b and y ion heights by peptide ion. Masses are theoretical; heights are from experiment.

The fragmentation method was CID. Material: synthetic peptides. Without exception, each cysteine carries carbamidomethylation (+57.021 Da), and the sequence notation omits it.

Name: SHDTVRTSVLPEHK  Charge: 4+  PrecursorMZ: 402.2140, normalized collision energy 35
m/z=142.589 | i=1 | annotation=y2++
m/z=147.113 | i=1 | annotation=y1
m/z=170.761 | i=1 | annotation=y4+++
m/z=207.111 | i=1 | annotation=y3++
m/z=208.455 | i=1 | annotation=y5+++
m/z=221.090 | i=1 | annotation=b4++
m/z=225.098 | i=2 | annotation=b2
m/z=255.637 | i=19 | annotation=y4++
m/z=266.468 | i=1 | annotation=b7+++
m/z=270.489 | i=1 | annotation=y7+++
m/z=270.624 | i=1 | annotation=b5++
m/z=284.172 | i=4 | annotation=y2
m/z=304.171 | i=1 | annotation=y8+++
m/z=312.179 | i=3 | annotation=y5++
m/z=340.125 | i=1 | annotation=b3
m/z=348.675 | i=1 | annotation=b6++
m/z=366.196 | i=2 | annotation=b10+++
m/z=389.228 | i=1 | annotation=y10+++
m/z=405.229 | i=1 | annotation=y7++
m/z=413.214 | i=1 | annotation=y3
m/z=422.910 | i=2 | annotation=y11+++
m/z=441.173 | i=1 | annotation=b4
m/z=442.715 | i=11 | annotation=b8++
m/z=455.753 | i=1 | annotation=y8++
m/z=461.253 | i=5 | annotation=y12+++
m/z=487.248 | i=3 | annotation=b13+++
m/z=492.249 | i=100 | annotation=b9++
m/z=506.939 | i=1 | annotation=y13+++
m/z=510.267 | i=69 | annotation=y4
m/z=533.804 | i=1 | annotation=y9++
m/z=540.241 | i=2 | annotation=b5
m/z=548.791 | i=26 | annotation=b10++
m/z=583.338 | i=1 | annotation=y10++
m/z=597.317 | i=1 | annotation=b11++
m/z=623.351 | i=1 | annotation=y5
m/z=661.839 | i=2 | annotation=b12++
m/z=696.342 | i=1 | annotation=b6
m/z=722.420 | i=1 | annotation=y6
m/z=884.422 | i=1 | annotation=b8
m/z=910.499 | i=1 | annotation=y8
m/z=983.490 | i=1 | annotation=b9
m/z=1096.575 | i=1 | annotation=b10

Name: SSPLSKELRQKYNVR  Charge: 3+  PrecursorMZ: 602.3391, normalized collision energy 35
m/z=175.071 | i=1 | annotation=b2
m/z=175.119 | i=1 | annotation=y1
m/z=272.124 | i=1 | annotation=b3
m/z=274.187 | i=1 | annotation=y2
m/z=276.150 | i=1 | annotation=y4++
m/z=340.198 | i=1 | annotation=y5++
m/z=365.193 | i=1 | annotation=b7++
m/z=385.208 | i=1 | annotation=b4
m/z=388.230 | i=1 | annotation=y3
m/z=404.227 | i=1 | annotation=y6++
m/z=421.735 | i=1 | annotation=b8++
m/z=472.240 | i=1 | annotation=b5
m/z=482.278 | i=3 | annotation=y7++
m/z=499.785 | i=2 | annotation=b9++
m/z=538.820 | i=81 | annotation=y8++
m/z=551.294 | i=4 | annotation=y4
m/z=563.814 | i=1 | annotation=b10++
m/z=627.862 | i=3 | annotation=b11++
m/z=667.389 | i=18 | annotation=y10++
m/z=679.389 | i=2 | annotation=y5
m/z=709.394 | i=1 | annotation=b12++
m/z=710.905 | i=75 | annotation=y11++
m/z=729.378 | i=8 | annotation=b7
m/z=766.415 | i=1 | annotation=b13++
m/z=767.447 | i=26 | annotation=y12++
m/z=807.447 | i=7 | annotation=y6
m/z=815.949 | i=100 | annotation=b14++
m/z=815.973 | i=100 | annotation=y13++
m/z=842.462 | i=1 | annotation=b8
m/z=859.489 | i=1 | annotation=y14++
m/z=963.548 | i=1 | annotation=y7
m/z=998.563 | i=1 | annotation=b9
m/z=1076.632 | i=1 | annotation=y8
m/z=1254.716 | i=1 | annotation=b11

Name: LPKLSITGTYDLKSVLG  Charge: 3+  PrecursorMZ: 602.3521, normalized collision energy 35
m/z=170.123 | i=1 | annotation=b3++
m/z=189.123 | i=4 | annotation=y2
m/z=211.144 | i=1 | annotation=b2
m/z=252.163 | i=1 | annotation=y5++
m/z=270.181 | i=1 | annotation=b5++
m/z=288.192 | i=1 | annotation=y3
m/z=326.723 | i=1 | annotation=b6++
m/z=339.239 | i=1 | annotation=b3
m/z=366.219 | i=1 | annotation=y7++
m/z=375.224 | i=1 | annotation=y4
m/z=377.247 | i=1 | annotation=b7++
m/z=405.758 | i=1 | annotation=b8++
m/z=447.750 | i=8 | annotation=y8++
m/z=452.323 | i=1 | annotation=b4
m/z=456.282 | i=3 | annotation=b9++
m/z=498.274 | i=4 | annotation=y9++
m/z=503.319 | i=7 | annotation=y5
m/z=526.785 | i=3 | annotation=y10++
m/z=537.813 | i=10 | annotation=b10++
m/z=539.355 | i=6 | annotation=b5
m/z=577.309 | i=10 | annotation=y11++
m/z=595.327 | i=2 | annotation=b11++
m/z=616.403 | i=6 | annotation=y6
m/z=633.851 | i=1 | annotation=y12++
m/z=651.869 | i=3 | annotation=b12++
m/z=652.439 | i=4 | annotation=b6
m/z=677.367 | i=1 | annotation=y13++
m/z=715.916 | i=8 | annotation=b13++
m/z=731.430 | i=12 | annotation=y7
m/z=753.487 | i=3 | annotation=b7
m/z=759.432 | i=7 | annotation=b14++
m/z=797.956 | i=2 | annotation=y15++
m/z=808.967 | i=100 | annotation=b15++
m/z=810.508 | i=8 | annotation=b8
m/z=846.483 | i=2 | annotation=y16++
m/z=865.509 | i=12 | annotation=b16++
m/z=894.493 | i=6 | annotation=y8
m/z=911.556 | i=2 | annotation=b9
m/z=995.541 | i=1 | annotation=y9
m/z=1052.562 | i=1 | annotation=y10
m/z=1074.619 | i=1 | annotation=b10
m/z=1153.610 | i=1 | annotation=y11
m/z=1189.646 | i=1 | annotation=b11
m/z=1302.730 | i=1 | annotation=b12

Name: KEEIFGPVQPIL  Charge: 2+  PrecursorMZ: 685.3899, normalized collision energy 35
m/z=245.186 | i=6 | annotation=y2
m/z=258.145 | i=3 | annotation=b2
m/z=342.239 | i=49 | annotation=y3
m/z=387.187 | i=3 | annotation=b3
m/z=401.211 | i=2 | annotation=b7++
m/z=450.745 | i=1 | annotation=b8++
m/z=470.297 | i=14 | annotation=y4
m/z=500.271 | i=17 | annotation=b4
m/z=514.774 | i=5 | annotation=b9++
m/z=563.301 | i=25 | annotation=b10++
m/z=569.366 | i=8 | annotation=y5
m/z=619.843 | i=80 | annotation=b11++
m/z=647.340 | i=36 | annotation=b5
m/z=666.419 | i=15 | annotation=y6
m/z=704.361 | i=12 | annotation=b6
m/z=723.440 | i=34 | annotation=y7
m/z=801.414 | i=2 | annotation=b7
m/z=870.508 | i=24 | annotation=y8
m/z=900.483 | i=30 | annotation=b8
m/z=983.592 | i=3 | annotation=y9
m/z=1028.541 | i=100 | annotation=b9
m/z=1112.635 | i=2 | annotation=y10
m/z=1125.594 | i=5 | annotation=b10
m/z=1238.678 | i=2 | annotation=b11
m/z=1241.678 | i=2 | annotation=y11

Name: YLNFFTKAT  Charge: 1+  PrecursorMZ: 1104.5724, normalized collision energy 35
m/z=319.198 | i=1 | annotation=y3
m/z=391.198 | i=3 | annotation=b3
m/z=420.245 | i=3 | annotation=y4
m/z=538.266 | i=4 | annotation=b4
m/z=567.314 | i=3 | annotation=y5
m/z=685.334 | i=10 | annotation=b5
m/z=714.382 | i=2 | annotation=y6
m/z=786.382 | i=9 | annotation=b6
m/z=828.425 | i=3 | annotation=y7
m/z=914.477 | i=11 | annotation=b7
m/z=941.509 | i=1 | annotation=y8
m/z=985.514 | i=100 | annotation=b8

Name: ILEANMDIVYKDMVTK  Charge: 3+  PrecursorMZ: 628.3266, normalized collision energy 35
m/z=227.175 | i=8 | annotation=b2
m/z=239.638 | i=1 | annotation=y4++
m/z=248.160 | i=1 | annotation=y2
m/z=297.152 | i=1 | annotation=y5++
m/z=356.218 | i=1 | annotation=b3
m/z=361.199 | i=1 | annotation=y6++
m/z=427.255 | i=1 | annotation=b4
m/z=442.731 | i=6 | annotation=y7++
m/z=478.269 | i=1 | annotation=y4
m/z=492.265 | i=1 | annotation=y8++
m/z=541.298 | i=1 | annotation=b5
m/z=548.807 | i=3 | annotation=y9++
m/z=593.296 | i=1 | annotation=y5
m/z=606.321 | i=6 | annotation=y10++
m/z=645.842 | i=1 | annotation=b11++
m/z=671.841 | i=2 | annotation=y11++
m/z=672.339 | i=2 | annotation=b6
m/z=703.355 | i=1 | annotation=b12++
m/z=721.391 | i=1 | annotation=y6
m/z=728.862 | i=6 | annotation=y12++
m/z=764.381 | i=19 | annotation=y13++
m/z=787.365 | i=1 | annotation=b7
m/z=818.410 | i=1 | annotation=b14++
m/z=828.902 | i=100 | annotation=y14++
m/z=868.934 | i=3 | annotation=b15++
m/z=884.455 | i=14 | annotation=y7
m/z=885.444 | i=19 | annotation=y15++
m/z=900.450 | i=1 | annotation=b8
m/z=983.523 | i=1 | annotation=y8
m/z=999.518 | i=3 | annotation=b9
m/z=1096.607 | i=1 | annotation=y9
m/z=1162.581 | i=1 | annotation=b10

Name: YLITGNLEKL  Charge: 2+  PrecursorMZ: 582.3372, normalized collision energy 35
m/z=260.197 | i=9 | annotation=y2
m/z=277.155 | i=51 | annotation=b2
m/z=337.198 | i=1 | annotation=y6++
m/z=389.239 | i=5 | annotation=y3
m/z=390.239 | i=14 | annotation=b3
m/z=444.263 | i=10 | annotation=y8++
m/z=491.286 | i=11 | annotation=b4
m/z=500.806 | i=2 | annotation=y9++
m/z=516.790 | i=29 | annotation=b9++
m/z=548.308 | i=2 | annotation=b5
m/z=616.366 | i=3 | annotation=y5
m/z=662.351 | i=3 | annotation=b6
m/z=673.388 | i=27 | annotation=y6
m/z=774.436 | i=62 | annotation=y7
m/z=775.435 | i=21 | annotation=b7
m/z=887.520 | i=100 | annotation=y8
m/z=904.477 | i=16 | annotation=b8
m/z=1000.604 | i=3 | annotation=y9
m/z=1032.572 | i=10 | annotation=b9

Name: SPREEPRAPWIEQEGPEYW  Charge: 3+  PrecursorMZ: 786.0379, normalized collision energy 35
m/z=300.143 | i=1 | annotation=b5++
m/z=341.193 | i=1 | annotation=b3
m/z=348.669 | i=1 | annotation=b6++
m/z=368.160 | i=10 | annotation=y2
m/z=426.720 | i=2 | annotation=b7++
m/z=462.238 | i=2 | annotation=b8++
m/z=470.236 | i=1 | annotation=b4
m/z=497.203 | i=1 | annotation=y3
m/z=510.765 | i=1 | annotation=b9++
m/z=594.256 | i=5 | annotation=y4
m/z=599.278 | i=2 | annotation=b5
m/z=603.804 | i=7 | annotation=b10++
m/z=651.277 | i=12 | annotation=y5
m/z=660.346 | i=17 | annotation=b11++
m/z=696.331 | i=1 | annotation=b6
m/z=724.868 | i=13 | annotation=b12++
m/z=788.897 | i=1 | annotation=b13++
m/z=852.432 | i=1 | annotation=b7
m/z=853.418 | i=34 | annotation=b14++
m/z=879.418 | i=2 | annotation=y14++
m/z=881.929 | i=24 | annotation=b15++
m/z=908.378 | i=3 | annotation=y7
m/z=923.469 | i=1 | annotation=b8
m/z=930.455 | i=1 | annotation=b16++
m/z=994.977 | i=100 | annotation=b17++
m/z=1008.460 | i=1 | annotation=y16++
m/z=1020.522 | i=1 | annotation=b9
m/z=1037.421 | i=4 | annotation=y8
m/z=1076.508 | i=78 | annotation=b18++
m/z=1086.511 | i=1 | annotation=y17++
m/z=1150.505 | i=2 | annotation=y9
m/z=1206.601 | i=1 | annotation=b10
m/z=1319.686 | i=1 | annotation=b11
m/z=1336.584 | i=1 | annotation=y10
m/z=1433.637 | i=1 | annotation=y11
m/z=1448.728 | i=1 | annotation=b12
m/z=1504.674 | i=1 | annotation=y12

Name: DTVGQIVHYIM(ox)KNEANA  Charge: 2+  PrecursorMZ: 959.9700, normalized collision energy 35
m/z=275.135 | i=1 | annotation=y3
m/z=316.150 | i=1 | annotation=b3
m/z=373.172 | i=3 | annotation=b4
m/z=404.178 | i=2 | annotation=y4
m/z=501.230 | i=8 | annotation=b5
m/z=507.256 | i=1 | annotation=b9++
m/z=518.221 | i=5 | annotation=y5
m/z=535.253 | i=3 | annotation=y9++
m/z=603.782 | i=4 | annotation=y10++
m/z=614.314 | i=10 | annotation=b6
m/z=637.316 | i=3 | annotation=b11++
m/z=646.315 | i=18 | annotation=y6
m/z=653.316 | i=3 | annotation=y11++
m/z=701.363 | i=8 | annotation=b12++
m/z=709.858 | i=4 | annotation=y12++
m/z=713.383 | i=12 | annotation=b7
m/z=758.385 | i=31 | annotation=b13++
m/z=773.888 | i=7 | annotation=y13++
m/z=793.351 | i=25 | annotation=y7
m/z=802.398 | i=17 | annotation=y14++
m/z=822.906 | i=36 | annotation=b14++
m/z=850.442 | i=38 | annotation=b8
m/z=851.933 | i=18 | annotation=y15++
m/z=858.425 | i=55 | annotation=b15++
m/z=902.457 | i=37 | annotation=y16++
m/z=906.435 | i=54 | annotation=y8
m/z=915.446 | i=100 | annotation=b16++
m/z=1013.505 | i=36 | annotation=b9
m/z=1069.498 | i=21 | annotation=y9
m/z=1126.589 | i=80 | annotation=b10
m/z=1206.557 | i=42 | annotation=y10
m/z=1273.625 | i=63 | annotation=b11
m/z=1305.626 | i=20 | annotation=y11
m/z=1401.719 | i=25 | annotation=b12
m/z=1418.710 | i=8 | annotation=y12
m/z=1515.762 | i=3 | annotation=b13
m/z=1546.768 | i=1 | annotation=y13
m/z=1603.790 | i=3 | annotation=y14
m/z=1644.805 | i=1 | annotation=b14
m/z=1702.858 | i=1 | annotation=y15
m/z=1715.842 | i=2 | annotation=b15